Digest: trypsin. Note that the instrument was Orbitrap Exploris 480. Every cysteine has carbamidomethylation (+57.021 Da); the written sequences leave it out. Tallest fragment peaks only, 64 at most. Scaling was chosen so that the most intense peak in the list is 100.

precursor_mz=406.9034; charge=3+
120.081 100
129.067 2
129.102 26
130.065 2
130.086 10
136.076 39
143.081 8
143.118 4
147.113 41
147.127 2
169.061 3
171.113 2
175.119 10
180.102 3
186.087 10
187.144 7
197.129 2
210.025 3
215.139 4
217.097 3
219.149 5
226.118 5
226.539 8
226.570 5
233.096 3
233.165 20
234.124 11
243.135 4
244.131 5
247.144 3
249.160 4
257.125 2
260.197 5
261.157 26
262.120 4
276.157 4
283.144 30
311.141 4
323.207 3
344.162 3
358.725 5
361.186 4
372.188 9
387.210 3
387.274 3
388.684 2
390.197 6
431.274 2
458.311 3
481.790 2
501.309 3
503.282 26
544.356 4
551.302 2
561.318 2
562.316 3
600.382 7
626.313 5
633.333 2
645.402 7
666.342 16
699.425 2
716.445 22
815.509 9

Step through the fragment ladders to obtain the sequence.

The precursor's neutral mass is 1217.688 Da, given m/z 406.9034 and charge 3+.

y series read C-terminus first; origin at water plus a proton (19.018):
y1 175.119: +156.101 = R
y3 431.274: +256.155 = a gap that may be K + Q (this step gives no order)
y4 544.356: +113.082 = L/I
y5 645.402: +101.046 = T
y6 716.445: +71.043 = A
y7 815.509: +99.064 = V
Going from the last y ion to the whole peptide (MH+): 403.19 = a gap (residues unknown)

b series, N-terminal end first, starting from the mass of a proton (1.007):
b2 143.081: +142.074 = a gap consistent with A + A
b3 257.125: +114.044 = N

Across the two ladders, b 257.125 to the complement of y 815.509: 147.07 = F

Sequence with mass gaps: [142.074]NFVATL[256.155]R. L is written for L/I.

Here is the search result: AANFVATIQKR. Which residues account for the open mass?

142.074: AA, 142.074 by calculation
256.155: QK, 256.154 by calculation
Peptide mass: 1217.688 Da (calculated).

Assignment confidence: firm
Assigned peaks:
175.119 y1
431.274 y3
544.356 y4
645.402 y5
323.207 y5++
716.445 y6
358.725 y6++
815.509 y7
481.790 y8++
143.081 b2
257.125 b3
699.425 y6-NH3
361.186 NFV internal
120.081 imm F